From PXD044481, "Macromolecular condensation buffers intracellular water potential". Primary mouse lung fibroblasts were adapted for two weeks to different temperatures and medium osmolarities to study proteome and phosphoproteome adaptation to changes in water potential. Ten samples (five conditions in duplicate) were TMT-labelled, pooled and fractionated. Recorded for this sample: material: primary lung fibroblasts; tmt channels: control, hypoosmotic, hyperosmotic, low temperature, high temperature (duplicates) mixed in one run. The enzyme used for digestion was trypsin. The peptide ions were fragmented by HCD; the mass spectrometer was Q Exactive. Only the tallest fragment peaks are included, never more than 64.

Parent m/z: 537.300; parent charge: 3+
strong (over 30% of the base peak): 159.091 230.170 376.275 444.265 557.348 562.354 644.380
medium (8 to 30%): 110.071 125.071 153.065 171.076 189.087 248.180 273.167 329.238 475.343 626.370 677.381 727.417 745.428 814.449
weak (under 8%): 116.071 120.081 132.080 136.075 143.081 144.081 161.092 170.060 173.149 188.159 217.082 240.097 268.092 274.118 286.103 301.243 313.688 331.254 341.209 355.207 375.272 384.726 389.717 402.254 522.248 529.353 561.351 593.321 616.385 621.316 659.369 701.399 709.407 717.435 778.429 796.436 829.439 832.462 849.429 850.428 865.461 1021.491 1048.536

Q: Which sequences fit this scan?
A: (+229.16)-VDLSTSTDWK(+229.16)
Est. probability: 0.99
Lower-ranked matches: none

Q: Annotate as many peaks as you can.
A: 159.09 -> imm W | 161.09 -> internal ST-CO | 171.08 -> internal ST-H2O | 189.09 -> internal ST | 217.08 -> internal TD | 230.17 -> whole tag | 273.17 -> y2-NH3++ | 301.24 -> a1 | 329.24 -> b1 | 376.28 -> y1 | 389.72 -> y4++ | 444.27 -> b2 | 529.35 -> a3 | 557.35 -> b3 | 562.35 -> y2 | 616.39 -> a4 | 626.37 -> b4-H2O | 644.38 -> b4 | 659.37 -> y3-H2O | 677.38 -> y3 | 717.44 -> a5 | 727.42 -> b5-H2O | 745.43 -> b5 | 778.43 -> y4 | 814.45 -> b6-H2O | 832.46 -> b6 | 865.46 -> y5 | 1048.54 -> b8